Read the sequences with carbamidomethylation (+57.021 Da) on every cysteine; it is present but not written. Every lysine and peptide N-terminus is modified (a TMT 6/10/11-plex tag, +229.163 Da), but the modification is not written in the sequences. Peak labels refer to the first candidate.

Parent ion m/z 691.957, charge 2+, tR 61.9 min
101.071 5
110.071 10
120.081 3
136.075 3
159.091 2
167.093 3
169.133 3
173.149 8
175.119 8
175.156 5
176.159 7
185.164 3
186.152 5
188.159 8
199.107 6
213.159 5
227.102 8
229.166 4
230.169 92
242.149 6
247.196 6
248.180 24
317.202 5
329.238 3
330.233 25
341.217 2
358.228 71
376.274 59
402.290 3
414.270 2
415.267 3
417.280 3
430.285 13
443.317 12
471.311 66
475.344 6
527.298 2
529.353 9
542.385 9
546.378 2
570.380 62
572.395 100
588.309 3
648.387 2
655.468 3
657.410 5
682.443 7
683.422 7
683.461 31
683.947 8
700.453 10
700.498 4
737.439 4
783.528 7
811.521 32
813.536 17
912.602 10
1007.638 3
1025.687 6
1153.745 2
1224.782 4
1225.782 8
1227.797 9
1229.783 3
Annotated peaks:
| m/z | ion |
|---|---|
| 101.071 | imm(Q) |
| 185.164 | internal LV-CO |
| 213.159 | internal LV |
| 230.169 | whole tag |
| 242.149 | internal LQ |
| 330.233 | a1+ |
| 341.217 | internal VLQ |
| 358.228 | b1+ |
| 376.274 | y1+ |
| 443.317 | a2+ |
| 471.311 | b2+ |
| 475.344 | y2+ |
| 542.385 | a3+ |
| 570.380 | b3+ |
| 572.395 | y3+ |
| 655.468 | a4+ |
| 682.443 | y4-H2O+ |
| 683.422 | y4-NH3+ |
| 683.461 | b4+ |
| 700.453 | y4+ |
| 783.528 | a5+ |
| 811.521 | b5+ |
| 813.536 | y5+ |
| 912.602 | y6+ |
| 1007.638 | b7+ |
| 1025.687 | y7+ |
Candidate: QLVLQPVK - 0.99
Elemental formula: C59[13C]8H117N13[15N]2O15
Monoisotopic mass: 1381.9063 Da
Backbone bonds with an ion: 7 of 7
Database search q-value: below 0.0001
From protein: Chromodomain-helicase-DNA-binding protein 8 (Chd8, Q09XV5)
Protein positions: 247-254
Taxon: Mus musculus
Measured neutral mass: 1381.899 Da
Order not shown by the fragments: none

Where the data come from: The analysed material came from Mus musculus. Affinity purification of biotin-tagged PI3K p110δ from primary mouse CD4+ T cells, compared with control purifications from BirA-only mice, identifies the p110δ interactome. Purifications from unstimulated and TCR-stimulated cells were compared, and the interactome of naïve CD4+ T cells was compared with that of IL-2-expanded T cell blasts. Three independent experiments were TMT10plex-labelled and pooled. The sample: material: CD4+ T cell blasts; extract: streptavidin affinity purification; mixed: p110δ-AviTag vs control pull-down, unstimulated vs TCR-stimulated. Digested with trypsin. Tandem mass spectra were obtained on Q Exactive Plus by means of HCD fragmentation.